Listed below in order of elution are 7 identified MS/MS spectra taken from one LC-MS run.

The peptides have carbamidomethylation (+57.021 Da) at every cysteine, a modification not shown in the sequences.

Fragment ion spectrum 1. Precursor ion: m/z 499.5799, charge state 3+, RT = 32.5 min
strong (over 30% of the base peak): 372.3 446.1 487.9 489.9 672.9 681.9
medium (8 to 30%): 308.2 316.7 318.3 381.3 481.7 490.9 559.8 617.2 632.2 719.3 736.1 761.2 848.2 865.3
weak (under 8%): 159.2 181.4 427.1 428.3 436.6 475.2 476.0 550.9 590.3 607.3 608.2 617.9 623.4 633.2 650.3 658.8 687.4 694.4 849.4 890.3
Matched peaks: 316.7: y4^2, 318.3: y2, 372.3: y5-H2O^2, 381.3: y5^2, 428.3: y3-H2O, 436.6: y6-H2O^2, 446.1: y3, 559.8: y8^2, 607.3: b5, 608.2: b5 isotope, 617.2: y9^2, 632.2: y4, 633.2: y4 isotope, 658.8: b10^2, 672.9: y10-H2O^2, 681.9: y10^2, 736.1: b6, 761.2: y5, 848.2: b7-NH3, 849.4: b7-NH3 isotope, 865.3: b7, 890.3: y6
Proposed peptide: K(+6)EDEVEEWQHR(+6) - almost certain, 99%
Calculated mass: 1495.7094 Da
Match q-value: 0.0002
Order taken from the database: E4-V5

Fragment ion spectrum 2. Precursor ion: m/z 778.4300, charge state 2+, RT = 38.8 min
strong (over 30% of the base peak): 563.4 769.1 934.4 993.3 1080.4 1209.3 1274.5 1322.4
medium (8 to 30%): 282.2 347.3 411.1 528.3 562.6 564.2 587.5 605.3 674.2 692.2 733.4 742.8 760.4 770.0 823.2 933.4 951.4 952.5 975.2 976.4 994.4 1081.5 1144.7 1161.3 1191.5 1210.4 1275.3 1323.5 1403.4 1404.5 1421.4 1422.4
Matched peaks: 282.2: y2, 347.3: b3, 563.4: y5, 564.2: y5 isotope, 605.3: b5, 674.2: y6-H2O, 692.2: y6, 733.4: b6, 769.1: prec-H2O^2, 823.2: y7, 933.4: y8-H2O, 951.4: y8, 975.2: b8-H2O, 976.4: b8-H2O isotope, 993.3: b8, 994.4: b8 isotope, 1080.4: y9, 1081.5: y9 isotope, 1161.3: b10, 1209.3: y10, 1210.4: y10 isotope, 1274.5: b11, 1275.3: b11 isotope, 1322.4: y11, 1323.5: y11 isotope, 1403.4: b12, 1404.5: b12 isotope, 1421.4: y12, 1422.4: y12 isotope
Proposed peptide: K(+6)VIEEQMEPALEK(+6) - almost certain, 99%
Calculated mass: 1554.8366 Da
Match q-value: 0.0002
Order taken from the database: P9-A10

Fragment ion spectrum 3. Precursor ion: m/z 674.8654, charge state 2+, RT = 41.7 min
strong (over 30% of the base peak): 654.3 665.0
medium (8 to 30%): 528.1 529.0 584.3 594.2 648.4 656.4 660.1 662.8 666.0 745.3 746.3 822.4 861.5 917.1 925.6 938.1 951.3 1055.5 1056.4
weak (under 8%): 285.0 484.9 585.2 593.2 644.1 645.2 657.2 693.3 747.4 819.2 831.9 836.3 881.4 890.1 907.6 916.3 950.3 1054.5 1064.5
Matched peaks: 285.0: b3, 594.2: y5, 656.4: b6, 693.3: y6, 822.4: y7, 951.3: y8, 1064.5: y9
Proposed peptide: VNAIEEVNNNVK(+6) - highly likely, 85%; else another sequence or form - less likely, 15%
Calculated mass: 1347.7090 Da
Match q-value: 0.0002
Order taken from the database: V1-A3, N8-K12

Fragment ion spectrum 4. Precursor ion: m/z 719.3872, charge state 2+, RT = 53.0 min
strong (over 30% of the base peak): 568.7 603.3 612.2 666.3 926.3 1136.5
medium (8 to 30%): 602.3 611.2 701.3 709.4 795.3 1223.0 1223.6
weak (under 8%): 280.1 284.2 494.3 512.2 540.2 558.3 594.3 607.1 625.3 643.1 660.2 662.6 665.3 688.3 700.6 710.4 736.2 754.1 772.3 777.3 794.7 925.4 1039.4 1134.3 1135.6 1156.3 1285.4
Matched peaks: 494.3: b5-H2O, 512.2: b5, 568.7: y10^2, 603.3: y11-H2O^2, 612.2: y11^2, 625.3: b6-H2O, 643.1: b6, 666.3: y6, 772.3: b7, 777.3: y7-H2O, 795.3: y7, 926.3: y8, 1039.4: y9, 1136.5: y10, 1223.6: y11, 1285.4: b12
Proposed peptide: ITSPLMEPSSIEK(+6) - almost certain, 99%
Calculated mass: 1436.7528 Da
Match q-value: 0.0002
Order taken from the database: I1-T2, P8-E12

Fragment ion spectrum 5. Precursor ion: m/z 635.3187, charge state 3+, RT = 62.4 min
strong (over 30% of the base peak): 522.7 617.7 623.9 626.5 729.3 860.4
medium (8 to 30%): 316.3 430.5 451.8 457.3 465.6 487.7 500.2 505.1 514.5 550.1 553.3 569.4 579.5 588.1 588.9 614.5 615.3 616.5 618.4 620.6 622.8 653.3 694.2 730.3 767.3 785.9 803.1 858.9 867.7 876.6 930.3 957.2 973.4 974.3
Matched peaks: 316.3: y2, 430.5: y7^2, 465.6: b7^2, 487.7: y8^2, 500.2: y4, 522.7: b8^2, 569.4: y9^2, 588.1: b9^2, 626.5: y10^2, 653.3: b5, 729.3: y6, 730.3: y6 isotope, 767.3: b6, 785.9: b13-H2O^2, 860.4: y7, 876.6: b14^2, 930.3: b7, 974.3: y8
Proposed peptide: FK(+6)LEENYNMNDALYK(+6) - almost certain, 99%
Calculated mass: 1902.9225 Da
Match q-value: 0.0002
Order taken from the database: F1-E5, N10-D11, A12-L13

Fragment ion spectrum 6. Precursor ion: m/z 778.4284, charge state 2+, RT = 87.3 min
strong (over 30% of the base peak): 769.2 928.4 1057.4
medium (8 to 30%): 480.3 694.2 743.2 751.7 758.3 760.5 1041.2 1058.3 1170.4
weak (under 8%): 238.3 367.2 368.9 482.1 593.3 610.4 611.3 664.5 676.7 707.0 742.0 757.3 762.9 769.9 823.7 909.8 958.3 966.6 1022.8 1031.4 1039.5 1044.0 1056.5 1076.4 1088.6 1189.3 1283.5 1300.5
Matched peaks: 238.3: y2, 367.2: y3, 368.9: b4-NH3, 480.3: y4, 482.1: b5-NH3, 593.3: y5, 611.3: b6-NH3, 694.2: y6, 757.3: b7-H2O, 758.3: b7-NH3, 769.2: prec-H2O^2, 928.4: y8, 1039.5: y9-H2O, 1057.4: y9, 1058.3: y9 isotope, 1076.4: b10, 1170.4: y10, 1283.5: y11, 1300.5: b12-H2O
Proposed peptide: QGSLIEFSTILEGR(+6) - almost certain, 99%
Calculated mass: 1554.8349 Da
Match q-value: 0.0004
Order taken from the database: Q1-S3, F7-S8, G13-R14

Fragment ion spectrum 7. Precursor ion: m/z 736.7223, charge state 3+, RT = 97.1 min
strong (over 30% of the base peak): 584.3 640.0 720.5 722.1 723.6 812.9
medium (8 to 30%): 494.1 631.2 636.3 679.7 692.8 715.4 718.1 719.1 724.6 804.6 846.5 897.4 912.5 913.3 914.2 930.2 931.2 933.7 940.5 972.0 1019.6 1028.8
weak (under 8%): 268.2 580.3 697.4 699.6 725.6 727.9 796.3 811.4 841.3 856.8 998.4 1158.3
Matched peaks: 584.3: y5, 640.0: y11^2, 697.4: y6, 699.6: b12^2, 811.4: y7, 812.9: b14^2, 841.3: b15^2, 846.5: y14^2, 912.5: b8-H2O, 913.3: b8-NH3, 914.2: b8-NH3 isotope, 930.2: b8, 931.2: b8 isotope, 933.7: y16^2, 940.5: y8, 972.0: b17^2, 998.4: y17^2, 1019.6: b18-H2O^2, 1028.8: b18^2
Proposed peptide: VNESSLNWPQLENIGNFIK(+6) - highly likely, 90%
Calculated mass: 2207.1318 Da
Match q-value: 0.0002
Order taken from the database: V1-N2, L6-W8, P9-L11, N16-F17

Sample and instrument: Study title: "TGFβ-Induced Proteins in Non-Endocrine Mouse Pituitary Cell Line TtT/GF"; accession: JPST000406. Sample origin: Mus musculus. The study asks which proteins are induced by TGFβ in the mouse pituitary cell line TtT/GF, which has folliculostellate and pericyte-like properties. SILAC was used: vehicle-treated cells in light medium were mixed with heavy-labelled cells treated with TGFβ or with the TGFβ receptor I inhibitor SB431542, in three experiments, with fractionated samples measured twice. Conditions of this sample: strain: TtT/GF; material: cultured cells; silac mix: vehicle (light) and SB431542 TGFβ receptor I inhibitor (heavy); fraction: fraction 4. The protein sample was treated with trypsin for digestion. Instrument = LTQ Orbitrap. Low-resolution MS/MS; allow 0.5 m/z on fragment masses.